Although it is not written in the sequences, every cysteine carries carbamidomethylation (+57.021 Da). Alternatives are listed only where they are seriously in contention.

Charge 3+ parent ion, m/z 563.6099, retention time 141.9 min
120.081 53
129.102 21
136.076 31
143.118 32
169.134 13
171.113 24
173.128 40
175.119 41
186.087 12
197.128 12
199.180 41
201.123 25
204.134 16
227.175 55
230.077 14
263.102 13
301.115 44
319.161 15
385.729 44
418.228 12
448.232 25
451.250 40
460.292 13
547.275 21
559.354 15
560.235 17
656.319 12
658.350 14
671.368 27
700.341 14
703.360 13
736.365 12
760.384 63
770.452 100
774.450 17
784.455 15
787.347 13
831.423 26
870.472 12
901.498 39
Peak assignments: 760.38 y8; 831.42 y9; 547.28 y5; 129.10 y1-H2O; 560.24 b5; 204.13 y2; 319.16 y3; 703.36 y7; 418.23 y4
Top candidate: MAIDEINAAGGVEVDGK (high)
Modified residues: none
Formula: C70H117N19O27S
Intensity explained: 19%
Backbone bonds with an ion: 8 of 16
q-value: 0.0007

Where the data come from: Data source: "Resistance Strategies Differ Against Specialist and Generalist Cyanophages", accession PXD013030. Experimental condition: organism: Synechococcus; treatment: uninfected. The sample was digested using trypsin. Data were collected with HCD fragmentation on Q Exactive.